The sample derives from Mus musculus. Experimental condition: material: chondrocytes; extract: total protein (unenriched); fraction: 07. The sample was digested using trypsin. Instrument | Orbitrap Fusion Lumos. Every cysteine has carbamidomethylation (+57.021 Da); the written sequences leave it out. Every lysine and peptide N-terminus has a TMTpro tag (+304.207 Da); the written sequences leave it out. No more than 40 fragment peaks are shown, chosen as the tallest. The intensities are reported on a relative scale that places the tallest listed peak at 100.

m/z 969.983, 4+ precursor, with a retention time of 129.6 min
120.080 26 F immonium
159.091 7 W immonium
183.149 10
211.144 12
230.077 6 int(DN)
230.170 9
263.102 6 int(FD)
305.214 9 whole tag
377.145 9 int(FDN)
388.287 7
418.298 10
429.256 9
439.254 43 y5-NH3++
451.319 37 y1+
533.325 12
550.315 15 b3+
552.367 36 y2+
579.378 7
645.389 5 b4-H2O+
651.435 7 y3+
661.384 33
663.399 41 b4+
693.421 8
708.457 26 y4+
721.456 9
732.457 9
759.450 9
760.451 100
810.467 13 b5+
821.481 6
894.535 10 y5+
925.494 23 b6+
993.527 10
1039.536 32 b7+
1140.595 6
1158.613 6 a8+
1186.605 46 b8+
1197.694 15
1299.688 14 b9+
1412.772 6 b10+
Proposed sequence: SGTIFDNFLITNDEAYAEEFGNETWGVTK (prob. 0.90)
Molecular formula: C163[13C]14H260N36[15N]4O57
Intensity explained: 60%
Backbone bonds with an ion: 13 of 28
Protein: Calreticulin (Calr, P14211)
Residues: 323-351
Taxon: Mus musculus
Residues the ladder does not order: S1-T3, T11-T24
Further peaks fit a co-eluting peptide: IDQVPIIDVMINDFGDQNQK (3+), giving 533.33 is b2+, 579.38 is y2+, 661.38 is b3+, 693.42 is y3+, 760.45 is b4+, 821.48 is y4+, 993.53 is y6+, 1140.60 is y7+